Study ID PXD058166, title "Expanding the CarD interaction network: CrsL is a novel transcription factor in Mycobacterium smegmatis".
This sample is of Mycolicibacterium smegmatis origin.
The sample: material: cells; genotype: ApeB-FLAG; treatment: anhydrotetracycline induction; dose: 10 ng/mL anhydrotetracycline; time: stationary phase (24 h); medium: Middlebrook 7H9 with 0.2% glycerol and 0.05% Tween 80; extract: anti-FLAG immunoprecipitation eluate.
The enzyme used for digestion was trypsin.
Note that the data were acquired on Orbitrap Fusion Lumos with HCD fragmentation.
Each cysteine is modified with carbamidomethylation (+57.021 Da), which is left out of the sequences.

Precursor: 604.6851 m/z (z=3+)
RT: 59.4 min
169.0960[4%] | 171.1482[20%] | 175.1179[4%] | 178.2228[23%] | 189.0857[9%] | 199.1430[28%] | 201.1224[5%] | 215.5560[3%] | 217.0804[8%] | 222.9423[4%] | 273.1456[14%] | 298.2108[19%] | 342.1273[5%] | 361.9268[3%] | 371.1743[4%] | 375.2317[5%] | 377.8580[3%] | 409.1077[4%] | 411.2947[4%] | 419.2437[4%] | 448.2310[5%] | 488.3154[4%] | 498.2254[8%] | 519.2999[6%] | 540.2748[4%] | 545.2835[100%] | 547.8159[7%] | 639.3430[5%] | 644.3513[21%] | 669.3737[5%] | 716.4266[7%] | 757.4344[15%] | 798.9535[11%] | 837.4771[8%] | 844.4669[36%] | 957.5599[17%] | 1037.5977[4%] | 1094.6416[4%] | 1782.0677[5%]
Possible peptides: {"VVVIGSGATAISLVPAMAR": "secure"}
Intensity explained: 65% | Backbone bonds with an ion: 9 of 18 | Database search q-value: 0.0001 | Organism: Mycolicibacterium smegmatis | Measured neutral mass: 1811.033 Da | Stretches of unproven order: G5-I11, A16-A18
Fragment ions:
y1	175.1179
y4	448.2310
y5	545.2835
y5 2+	273.1456
y6	644.3513
y7	757.4344
y8	844.4669
b2	199.1430
b3	298.2108
b4	411.2947
b10-H2O	837.4771
b12-H2O	1037.5977
a2	171.1482
int PA	169.0960
int IS	201.1224
int PAMA	371.1743